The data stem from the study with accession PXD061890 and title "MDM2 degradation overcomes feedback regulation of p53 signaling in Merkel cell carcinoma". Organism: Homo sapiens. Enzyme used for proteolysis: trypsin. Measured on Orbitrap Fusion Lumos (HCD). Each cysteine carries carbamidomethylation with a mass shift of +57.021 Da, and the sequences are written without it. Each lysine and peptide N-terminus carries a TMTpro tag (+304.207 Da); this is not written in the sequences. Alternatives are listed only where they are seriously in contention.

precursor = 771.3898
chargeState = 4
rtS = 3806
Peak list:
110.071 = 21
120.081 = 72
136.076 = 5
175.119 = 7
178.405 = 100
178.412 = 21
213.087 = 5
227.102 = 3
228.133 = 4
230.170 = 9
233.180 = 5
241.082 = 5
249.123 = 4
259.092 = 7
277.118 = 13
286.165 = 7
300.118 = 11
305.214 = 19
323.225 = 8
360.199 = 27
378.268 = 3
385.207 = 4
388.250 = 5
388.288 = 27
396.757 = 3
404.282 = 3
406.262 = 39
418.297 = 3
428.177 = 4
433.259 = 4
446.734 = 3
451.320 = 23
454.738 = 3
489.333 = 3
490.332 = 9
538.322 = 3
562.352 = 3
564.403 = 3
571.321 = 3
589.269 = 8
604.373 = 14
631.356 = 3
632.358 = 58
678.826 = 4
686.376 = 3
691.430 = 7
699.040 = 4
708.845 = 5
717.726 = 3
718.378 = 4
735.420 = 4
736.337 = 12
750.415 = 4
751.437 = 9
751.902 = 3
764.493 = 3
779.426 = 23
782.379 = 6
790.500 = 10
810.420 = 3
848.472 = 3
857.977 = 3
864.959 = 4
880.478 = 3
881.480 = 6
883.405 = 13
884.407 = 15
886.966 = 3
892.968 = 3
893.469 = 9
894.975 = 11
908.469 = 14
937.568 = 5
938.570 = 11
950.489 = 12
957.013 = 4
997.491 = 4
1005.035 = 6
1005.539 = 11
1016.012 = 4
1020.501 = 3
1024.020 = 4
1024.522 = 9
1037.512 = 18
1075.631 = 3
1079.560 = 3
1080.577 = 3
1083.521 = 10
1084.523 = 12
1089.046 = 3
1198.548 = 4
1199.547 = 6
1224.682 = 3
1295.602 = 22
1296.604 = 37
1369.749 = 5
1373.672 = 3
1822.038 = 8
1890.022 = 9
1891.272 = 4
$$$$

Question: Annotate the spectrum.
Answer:
  175.119 y1 +R
  360.199 y3 +GQ
  589.269 y5 +ND
  736.337 y6 +F
  883.405 y7 +F
  1083.521 y9 +SL
  1198.548 y10 +D
  1295.602 y11 +P
  892.968 y13^2 +GK
  406.262 b1 +T
  632.358 b3 +PE
  779.426 b4 +F
  908.469 b5 +E
  1037.512 b6 +E
  378.268 a1
  880.478 a5
  300.118 internal PDS
  604.373 internal NGK
  751.437 internal FNGK
  120.081 imm. F
  305.214 whole tag
  884.407 y7 M+1
  1084.523 y9 M+1
  1199.547 y10 M+1

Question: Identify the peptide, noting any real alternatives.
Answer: TPEFEEFNGKPDSLFFNDGQR
P(correct): 0.99

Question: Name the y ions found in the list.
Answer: y1, y3, y5, y6, y7, y9, y10, y11 and y13.